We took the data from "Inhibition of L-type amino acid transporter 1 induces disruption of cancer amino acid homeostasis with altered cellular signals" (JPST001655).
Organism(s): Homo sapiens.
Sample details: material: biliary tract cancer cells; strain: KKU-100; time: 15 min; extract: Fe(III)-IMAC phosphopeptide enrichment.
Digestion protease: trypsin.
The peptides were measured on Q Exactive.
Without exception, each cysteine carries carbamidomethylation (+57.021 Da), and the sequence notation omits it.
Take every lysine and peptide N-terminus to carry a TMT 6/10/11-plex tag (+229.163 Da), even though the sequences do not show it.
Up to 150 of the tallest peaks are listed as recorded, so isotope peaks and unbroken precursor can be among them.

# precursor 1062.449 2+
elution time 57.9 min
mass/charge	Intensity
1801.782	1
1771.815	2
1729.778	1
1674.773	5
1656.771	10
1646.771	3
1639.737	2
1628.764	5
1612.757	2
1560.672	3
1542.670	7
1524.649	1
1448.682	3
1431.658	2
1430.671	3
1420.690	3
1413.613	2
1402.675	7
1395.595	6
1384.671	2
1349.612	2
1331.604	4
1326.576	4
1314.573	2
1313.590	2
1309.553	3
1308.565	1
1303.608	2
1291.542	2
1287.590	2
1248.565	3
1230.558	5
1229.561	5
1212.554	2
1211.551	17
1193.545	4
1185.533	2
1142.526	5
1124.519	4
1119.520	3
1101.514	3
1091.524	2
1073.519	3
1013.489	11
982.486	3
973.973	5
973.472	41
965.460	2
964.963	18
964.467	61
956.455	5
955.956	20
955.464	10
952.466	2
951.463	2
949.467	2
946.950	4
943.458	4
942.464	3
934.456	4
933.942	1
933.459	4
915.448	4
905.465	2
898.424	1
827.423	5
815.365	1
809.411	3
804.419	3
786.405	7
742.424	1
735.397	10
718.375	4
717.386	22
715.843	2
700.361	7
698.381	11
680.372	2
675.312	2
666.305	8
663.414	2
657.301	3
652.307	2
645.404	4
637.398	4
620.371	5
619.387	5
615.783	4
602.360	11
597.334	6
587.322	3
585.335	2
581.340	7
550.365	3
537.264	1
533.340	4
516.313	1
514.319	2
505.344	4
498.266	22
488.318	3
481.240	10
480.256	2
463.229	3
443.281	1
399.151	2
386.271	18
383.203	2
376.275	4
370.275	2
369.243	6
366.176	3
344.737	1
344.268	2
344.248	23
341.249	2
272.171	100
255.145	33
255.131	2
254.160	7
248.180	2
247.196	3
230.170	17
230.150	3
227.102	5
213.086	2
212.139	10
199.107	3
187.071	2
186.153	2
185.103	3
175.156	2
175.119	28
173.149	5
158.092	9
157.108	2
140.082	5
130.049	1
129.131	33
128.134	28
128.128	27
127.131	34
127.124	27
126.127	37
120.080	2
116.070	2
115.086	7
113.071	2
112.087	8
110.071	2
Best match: RFS[+79.9663]DSEGEET[+79.9663]VPEPR, 70% / RFS[+79.9663]DS[+79.9663]EGEETVPEPR, 20% / RFSDS[+79.9663]EGEET[+79.9663]VPEPR, 10%
Source protein: Battenin (CLN3, Q13286)
Residues: 10-24
Measured neutral mass: 2122.883 Da
Ion assignments for the leading candidate: 272.171 [y2], 126.127 [reporter], 127.131 [reporter], 255.145 [y2-NH3], 129.131 [reporter], 128.134 [reporter], 175.119 [y1], 127.124 [reporter], 128.128 [reporter], 717.386 [b4-H3PO4], 498.266 [y4], 386.271 [b1], 230.170 [intact tag], 1211.551 [y11-H3PO4], 602.360 [b3-H3PO4], 481.240 [y4-NH3], 158.092 [y1-NH3], 112.087 [imm(R-NH3)], 254.160 [y2-H2O], 597.334 [y5], 533.340 [b2], 505.344 [a2], 1326.576 [y12-H3PO4], 933.459 [b6-H3PO4], 934.456 [b6-H3PO4 13C], 1124.519 [y10-H3PO4], 1248.565 [b9-H3PO4], 804.419 [b5-H3PO4], 809.411 [y7-H3PO4], 1119.520 [b8-H3PO4], 480.256 [y4-H2O], 680.372 [y6-H3PO4], 1212.554 [y11-H3PO4 13C], 383.203 [y3-H2O], 120.080 [imm(F)], 157.108 [y1-H2O], 516.313 [b2-NH3], 815.365 [b4]